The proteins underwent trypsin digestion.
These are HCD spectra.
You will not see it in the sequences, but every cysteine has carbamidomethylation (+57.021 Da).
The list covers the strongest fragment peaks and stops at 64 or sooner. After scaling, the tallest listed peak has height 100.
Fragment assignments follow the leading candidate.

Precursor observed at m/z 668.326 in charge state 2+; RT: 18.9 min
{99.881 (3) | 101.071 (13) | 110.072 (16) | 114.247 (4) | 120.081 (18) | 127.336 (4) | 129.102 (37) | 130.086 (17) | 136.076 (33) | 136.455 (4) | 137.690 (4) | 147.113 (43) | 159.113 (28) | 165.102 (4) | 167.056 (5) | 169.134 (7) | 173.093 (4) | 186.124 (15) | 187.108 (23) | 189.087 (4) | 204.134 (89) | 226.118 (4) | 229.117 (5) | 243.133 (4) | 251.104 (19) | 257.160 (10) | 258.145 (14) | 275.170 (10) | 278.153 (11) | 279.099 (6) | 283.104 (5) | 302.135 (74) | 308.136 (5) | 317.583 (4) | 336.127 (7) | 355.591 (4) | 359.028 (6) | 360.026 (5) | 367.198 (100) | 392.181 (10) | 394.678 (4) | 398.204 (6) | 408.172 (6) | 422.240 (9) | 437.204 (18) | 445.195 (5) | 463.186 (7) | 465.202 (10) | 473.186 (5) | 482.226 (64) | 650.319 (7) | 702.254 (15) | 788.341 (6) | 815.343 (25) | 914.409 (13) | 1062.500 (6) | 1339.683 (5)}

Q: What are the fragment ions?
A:
ion	m/z
y1	147.113
y2	275.170
y3	422.240
b3	336.127
b4	473.186
b6	702.254
b7	815.343
b7^2	408.172
b8	914.409
y1-18	129.102
y1-17	130.086
y2-18	257.160
y2-17	258.145
a3	308.136
a4	445.195
immonium Q	101.071
immonium H	110.072
immonium F	120.081

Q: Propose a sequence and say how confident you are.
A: (pyro)-QSHHDNIVFQK, 99%

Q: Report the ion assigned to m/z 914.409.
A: m/z 914.409 represents b8, namely the first 8 residues (QSHHDNIV), charge 1+.